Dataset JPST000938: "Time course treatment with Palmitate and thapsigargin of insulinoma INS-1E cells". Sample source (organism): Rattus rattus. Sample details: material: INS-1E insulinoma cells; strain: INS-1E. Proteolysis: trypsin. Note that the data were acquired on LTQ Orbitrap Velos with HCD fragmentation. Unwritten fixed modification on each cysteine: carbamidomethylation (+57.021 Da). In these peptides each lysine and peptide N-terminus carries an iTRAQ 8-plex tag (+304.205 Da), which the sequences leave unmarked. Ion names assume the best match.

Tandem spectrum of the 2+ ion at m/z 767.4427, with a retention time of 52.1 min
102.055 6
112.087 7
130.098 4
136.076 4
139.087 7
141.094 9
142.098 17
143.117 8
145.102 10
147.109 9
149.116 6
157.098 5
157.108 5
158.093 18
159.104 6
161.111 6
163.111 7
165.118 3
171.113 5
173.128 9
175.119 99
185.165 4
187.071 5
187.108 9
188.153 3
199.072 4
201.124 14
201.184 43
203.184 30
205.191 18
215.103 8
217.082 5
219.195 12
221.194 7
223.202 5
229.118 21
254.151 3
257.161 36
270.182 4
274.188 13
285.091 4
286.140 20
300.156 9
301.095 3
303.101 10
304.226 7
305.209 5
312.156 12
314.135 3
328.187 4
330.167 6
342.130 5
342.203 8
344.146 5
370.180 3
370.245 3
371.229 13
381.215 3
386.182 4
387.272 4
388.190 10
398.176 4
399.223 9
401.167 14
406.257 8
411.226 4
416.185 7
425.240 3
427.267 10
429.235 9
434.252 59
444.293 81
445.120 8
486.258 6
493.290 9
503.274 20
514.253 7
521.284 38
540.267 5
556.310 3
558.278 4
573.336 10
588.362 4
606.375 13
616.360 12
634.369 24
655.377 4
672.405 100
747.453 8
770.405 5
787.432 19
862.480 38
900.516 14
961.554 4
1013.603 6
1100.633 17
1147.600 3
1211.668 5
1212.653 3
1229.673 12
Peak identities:
102.055	Imm-E
112.087	Imm-R-NH3
143.117	internal GI-CO
157.108	y1-H2O
158.093	y1-NH3
171.113	internal GI
173.128	internal SI-CO
175.119	y1
187.071	internal EG
187.108	internal DV-CO
201.124	internal SI
215.103	internal DV
229.118	internal ID
257.161	y2-NH3
270.182	internal GIV
274.188	y2
286.140	internal VEG
300.156	internal EGI
305.209	intact tag
328.187	internal IDV
342.203	internal IID
344.146	internal DVE
370.245	y3-NH3
387.272	y3
399.223	internal VEGI
401.167	internal DVEG
406.257	a1
427.267	y4-NH3
429.235	internal SIID
434.252	b1
444.293	y4
493.290	a2
503.274	b2-H2O
521.284	b2
556.310	y5-NH3
573.336	y5
606.375	a3
616.360	b3-H2O
634.369	b3
655.377	y6-NH3
672.405	y6
747.453	b4
770.405	y7-NH3
787.432	y7
862.480	b5
900.516	y8
961.554	b6
1013.603	y9
1100.633	y10
Best hit: ESIIDVEGIVR - near certain, 99%
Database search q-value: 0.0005 | Precursor neutral mass: 1532.871 Da | Residues whose order the peaks leave open: none